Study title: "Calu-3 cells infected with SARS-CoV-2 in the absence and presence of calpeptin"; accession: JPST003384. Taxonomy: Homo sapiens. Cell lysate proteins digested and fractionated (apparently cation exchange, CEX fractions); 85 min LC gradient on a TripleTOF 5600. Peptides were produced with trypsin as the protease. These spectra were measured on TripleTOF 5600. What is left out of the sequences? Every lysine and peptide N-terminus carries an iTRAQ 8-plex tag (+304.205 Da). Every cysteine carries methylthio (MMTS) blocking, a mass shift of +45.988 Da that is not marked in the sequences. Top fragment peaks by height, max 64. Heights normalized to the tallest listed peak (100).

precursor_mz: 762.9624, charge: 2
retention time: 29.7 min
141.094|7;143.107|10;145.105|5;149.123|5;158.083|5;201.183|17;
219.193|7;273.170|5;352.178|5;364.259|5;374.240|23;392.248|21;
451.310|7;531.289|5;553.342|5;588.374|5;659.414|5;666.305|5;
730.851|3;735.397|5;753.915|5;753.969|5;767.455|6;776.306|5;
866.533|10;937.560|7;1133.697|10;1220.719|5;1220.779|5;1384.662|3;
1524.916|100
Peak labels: {"364.259": "a1", "392.248": "b1", "451.310": "y1", "588.374": "b3", "659.414": "b4", "753.969": "parent-H2O²⁺", "767.455": "y4", "866.533": "y5", "937.560": "y6", "1133.697": "y8"}
Match: SPVAVQSTK (confidence 99%)
Theoretical neutral mass: 1523.9133 Da
Explained intensity: 26%
Bonds covered: 5 of 8
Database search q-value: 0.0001
Observed mass: 1523.910 Da